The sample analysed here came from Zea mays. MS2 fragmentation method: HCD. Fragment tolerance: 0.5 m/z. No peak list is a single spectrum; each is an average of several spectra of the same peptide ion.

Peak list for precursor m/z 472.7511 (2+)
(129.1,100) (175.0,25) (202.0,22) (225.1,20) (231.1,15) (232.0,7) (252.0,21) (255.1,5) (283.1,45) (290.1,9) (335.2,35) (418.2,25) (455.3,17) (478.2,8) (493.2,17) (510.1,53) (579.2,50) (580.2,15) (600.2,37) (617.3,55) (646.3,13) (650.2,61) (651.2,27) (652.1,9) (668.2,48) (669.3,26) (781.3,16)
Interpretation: QFHNSAIK
Chance of being right: 0.90
Close rivals: n/a
Monoisotopic mass: 943.4876 Da
Backbone bonds with an ion: 2 of 7
Order not fixed by the main ion series: Q1-F2, H3-N4, S5-K8
Fragment assignments: y1-H2O at 129.1; y6^2+ at 335.2; y4 at 418.2; b7-NH3 at 781.3; b4-H2O^2+ at 255.1